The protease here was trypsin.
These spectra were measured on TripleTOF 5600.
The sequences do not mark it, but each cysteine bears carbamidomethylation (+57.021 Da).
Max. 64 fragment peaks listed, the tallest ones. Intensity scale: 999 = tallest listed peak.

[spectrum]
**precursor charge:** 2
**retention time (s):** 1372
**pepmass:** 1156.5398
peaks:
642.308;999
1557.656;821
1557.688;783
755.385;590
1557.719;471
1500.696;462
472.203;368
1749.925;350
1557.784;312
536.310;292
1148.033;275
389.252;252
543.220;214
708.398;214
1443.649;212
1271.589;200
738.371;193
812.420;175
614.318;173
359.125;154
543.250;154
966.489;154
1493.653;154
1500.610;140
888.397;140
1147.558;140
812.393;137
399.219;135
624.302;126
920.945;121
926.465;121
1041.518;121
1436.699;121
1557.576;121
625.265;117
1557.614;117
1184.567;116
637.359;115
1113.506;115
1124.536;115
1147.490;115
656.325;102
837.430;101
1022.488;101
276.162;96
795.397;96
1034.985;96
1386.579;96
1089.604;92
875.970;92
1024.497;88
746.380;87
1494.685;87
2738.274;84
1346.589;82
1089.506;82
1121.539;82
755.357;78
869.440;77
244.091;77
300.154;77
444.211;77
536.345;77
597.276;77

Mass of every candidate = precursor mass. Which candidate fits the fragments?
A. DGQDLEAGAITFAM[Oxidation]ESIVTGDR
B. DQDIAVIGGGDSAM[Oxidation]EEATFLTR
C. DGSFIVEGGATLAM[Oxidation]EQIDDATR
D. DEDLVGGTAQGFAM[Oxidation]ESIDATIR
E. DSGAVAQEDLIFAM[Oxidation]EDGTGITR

Candidate B: DQDIAVIGGGDSAM[Oxidation]EEATFLTR.

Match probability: 0.99
Annotated peaks: 244.091 is b2 | 276.162 is y2 | 300.154 is internal-DIA | 359.125 is b3 | 389.252 is y3 | 399.219 is internal-DIAV | 444.211 is a4 | 472.203 is b4 | 536.310 is y4 | 543.250 is b5 | 614.318 is a6 | 624.302 is b6-H2O | 625.265 is b6-NH3 | 637.359 is y5 | 642.308 is b6 | 708.398 is y6 | 738.371 is b7-NH3 | 755.385 is b7 | 795.397 is b8-NH3 | 812.420 is b8 | 837.430 is y7 | 869.440 is b9 | 920.945 is y18++ | 926.465 is b10 | 966.489 is y8 | 1024.497 is b11-NH3 | 1034.985 is y20++ | 1041.518 is b11 | 1113.506 is y9 | 1124.536 is parent-CH4SO++ | 1147.558 is parent-H2O++ | 1148.033 is parent-NH3++ | 1184.567 is y10 | 1271.589 is y11 | 1346.589 is b14 | 1386.579 is y12 | 1443.649 is y13 | 1500.696 is y14 | 1557.688 is y15